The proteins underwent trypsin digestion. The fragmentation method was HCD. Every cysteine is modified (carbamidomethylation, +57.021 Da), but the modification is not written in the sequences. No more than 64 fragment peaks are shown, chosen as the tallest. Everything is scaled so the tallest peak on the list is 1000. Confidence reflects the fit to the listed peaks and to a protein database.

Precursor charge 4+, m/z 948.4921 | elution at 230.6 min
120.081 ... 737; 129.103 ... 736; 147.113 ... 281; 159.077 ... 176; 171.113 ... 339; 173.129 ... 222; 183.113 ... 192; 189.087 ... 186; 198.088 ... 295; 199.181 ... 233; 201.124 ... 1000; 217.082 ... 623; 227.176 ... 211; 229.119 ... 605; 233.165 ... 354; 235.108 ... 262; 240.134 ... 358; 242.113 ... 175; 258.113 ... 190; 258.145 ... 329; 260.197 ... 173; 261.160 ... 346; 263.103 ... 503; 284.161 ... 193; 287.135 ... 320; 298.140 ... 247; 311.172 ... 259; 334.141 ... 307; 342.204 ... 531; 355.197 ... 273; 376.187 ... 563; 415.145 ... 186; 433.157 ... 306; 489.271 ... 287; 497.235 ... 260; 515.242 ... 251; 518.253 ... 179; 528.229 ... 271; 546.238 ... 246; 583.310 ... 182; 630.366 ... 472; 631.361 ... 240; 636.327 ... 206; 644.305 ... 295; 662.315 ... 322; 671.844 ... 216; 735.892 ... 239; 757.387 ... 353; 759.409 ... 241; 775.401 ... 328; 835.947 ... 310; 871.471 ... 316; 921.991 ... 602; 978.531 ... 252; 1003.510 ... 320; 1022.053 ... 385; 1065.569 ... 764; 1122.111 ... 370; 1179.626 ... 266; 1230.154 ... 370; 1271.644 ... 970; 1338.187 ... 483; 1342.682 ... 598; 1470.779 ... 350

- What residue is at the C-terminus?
  Lysine, written K.

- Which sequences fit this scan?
  LGSAADFLLDISETDLSSLTASIKAPSGRDEPCLLK [firm]

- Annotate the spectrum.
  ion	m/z
imm F	120.081
y1-H2O	129.103
y1	147.113
internal-SA	159.077
b2	171.113
internal-IS-CO	173.129
internal-IS-H2O	183.113
internal-SE-CO	189.087
internal-LL-CO	199.181
internal-IS	201.124
internal-SE	217.082
internal-LL	227.176
internal-LD	229.119
internal-FL-CO	233.165
internal-DF-CO	235.108
b3-H2O	240.134
internal-PSG	242.113
b3	258.145
y2	260.197
internal-FL	261.160
internal-DF	263.103
internal-GSAA	287.135
b4-H2O	311.172
internal-ADF	334.141
internal-LLD	342.204
internal-DFL	376.187
internal-SETD	433.157
internal-DFLL	489.271
b6-H2O	497.235
b6	515.242
y5	630.366
y11(2+)	636.327
b7-H2O	644.305
b7	662.315
y12(2+)	671.844
y13(2+)	735.892
b8-H2O	757.387
y6	759.409
b8	775.401
y15(2+)	835.947
y16(2+)	871.471
y17(2+)	921.991
y18(2+)	978.531
b10	1003.510
y19(2+)	1022.053
y20(2+)	1065.569
y21(2+)	1122.111
y22(2+)	1179.626
y23(2+)	1230.154
y11	1271.644
y25(2+)	1338.187
y12	1342.682
y13	1470.779

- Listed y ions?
  y1, y2, y5, y6, y11, y12, y13, y15, y16, y17, y18, y19, y20, y21, y22, y23 and y25.

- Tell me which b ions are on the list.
  b2, b3, b6, b7, b8 and b10.

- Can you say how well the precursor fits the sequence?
  Compared with the calculated m/z (948.4909), the error amounts to +1.2 ppm.